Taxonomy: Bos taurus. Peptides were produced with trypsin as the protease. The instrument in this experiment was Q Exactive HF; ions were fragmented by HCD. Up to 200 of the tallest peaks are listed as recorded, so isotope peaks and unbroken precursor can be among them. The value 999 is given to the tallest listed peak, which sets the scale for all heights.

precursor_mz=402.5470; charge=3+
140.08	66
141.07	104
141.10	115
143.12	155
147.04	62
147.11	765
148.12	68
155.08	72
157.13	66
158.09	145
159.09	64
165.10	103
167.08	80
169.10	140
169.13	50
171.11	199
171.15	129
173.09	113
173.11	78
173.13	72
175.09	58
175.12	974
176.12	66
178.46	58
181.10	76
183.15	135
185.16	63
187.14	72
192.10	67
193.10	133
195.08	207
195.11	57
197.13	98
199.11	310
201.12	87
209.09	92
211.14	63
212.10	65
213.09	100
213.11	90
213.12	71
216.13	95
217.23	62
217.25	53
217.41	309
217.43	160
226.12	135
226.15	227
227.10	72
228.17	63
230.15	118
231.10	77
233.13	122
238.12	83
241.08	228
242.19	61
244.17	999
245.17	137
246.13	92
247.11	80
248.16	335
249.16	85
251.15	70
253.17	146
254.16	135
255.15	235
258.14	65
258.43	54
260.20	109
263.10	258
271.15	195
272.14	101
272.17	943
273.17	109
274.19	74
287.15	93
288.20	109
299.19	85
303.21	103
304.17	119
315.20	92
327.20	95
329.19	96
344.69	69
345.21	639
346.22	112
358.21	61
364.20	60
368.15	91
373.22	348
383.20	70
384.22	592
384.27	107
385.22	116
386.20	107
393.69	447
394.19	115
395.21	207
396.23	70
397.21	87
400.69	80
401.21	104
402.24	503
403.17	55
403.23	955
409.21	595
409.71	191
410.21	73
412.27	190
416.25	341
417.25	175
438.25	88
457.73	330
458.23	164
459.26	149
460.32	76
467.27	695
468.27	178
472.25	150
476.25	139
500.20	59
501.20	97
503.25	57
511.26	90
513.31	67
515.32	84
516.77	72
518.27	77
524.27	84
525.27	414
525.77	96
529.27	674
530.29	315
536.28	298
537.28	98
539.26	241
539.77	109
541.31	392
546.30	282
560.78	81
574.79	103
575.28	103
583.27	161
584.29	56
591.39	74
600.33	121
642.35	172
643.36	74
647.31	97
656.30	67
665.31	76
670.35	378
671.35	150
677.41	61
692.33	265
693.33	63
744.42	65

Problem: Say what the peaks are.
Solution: 175.12 y1; 272.17 y2; 373.22 y3; 536.28 y4; 665.31 y5; 412.27 b4; 541.31 b5; 670.35 b6; 158.09 y1-17; 254.16 y2-18; 255.15 y2-17; 518.27 y4-18; 647.31 y5-18; 253.17 b2-17; 524.27 b5-17; 384.27 a4; 513.31 a5; 642.35 a6; 176.12 y1 M+1; 273.17 y2 M+1; 537.28 y4 M+1; 643.36 a6 M+1

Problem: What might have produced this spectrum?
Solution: LRAAEEYTPR [99%]

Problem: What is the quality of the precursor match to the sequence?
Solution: The calculated m/z equals 402.5473; accordingly, the error equals -0.7 ppm.

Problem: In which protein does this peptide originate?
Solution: Fatty acid synthase (FASN, Q71SP7), residues 2429 to 2438.